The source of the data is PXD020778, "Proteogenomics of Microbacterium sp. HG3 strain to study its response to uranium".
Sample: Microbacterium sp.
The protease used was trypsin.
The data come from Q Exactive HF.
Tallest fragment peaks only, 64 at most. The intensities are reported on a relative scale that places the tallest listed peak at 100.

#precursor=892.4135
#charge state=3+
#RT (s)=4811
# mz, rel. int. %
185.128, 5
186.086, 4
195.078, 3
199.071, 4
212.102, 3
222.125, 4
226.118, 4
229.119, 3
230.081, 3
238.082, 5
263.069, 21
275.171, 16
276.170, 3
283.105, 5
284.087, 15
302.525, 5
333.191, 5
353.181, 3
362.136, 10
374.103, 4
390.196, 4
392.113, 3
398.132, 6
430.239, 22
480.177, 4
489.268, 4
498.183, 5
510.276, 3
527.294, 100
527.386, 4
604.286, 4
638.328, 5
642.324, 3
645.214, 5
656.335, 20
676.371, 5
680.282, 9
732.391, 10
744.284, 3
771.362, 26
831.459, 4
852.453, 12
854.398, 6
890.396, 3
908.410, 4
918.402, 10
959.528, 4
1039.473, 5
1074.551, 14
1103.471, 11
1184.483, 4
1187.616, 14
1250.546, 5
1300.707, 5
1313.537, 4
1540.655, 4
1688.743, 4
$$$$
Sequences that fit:
1. N(-nh3)GEVDM(ox)VETGSQELIDQVKDVDGAK - 0.70
2. anything else - 0.30
Measured neutral mass: 2674.219 Da
Peak labels: 275.17 y3 | 284.09 b3 | 362.14 int VDM(ox) | 390.20 y4 | 480.18 b5-18 | 489.27 y5 | 498.18 b5 | 604.29 y6 | 645.21 b6 | 732.39 y7 | 744.28 b7 | 831.46 y8 | 959.53 y9 | 1074.55 y10 | 1187.62 y11 | 1300.71 y12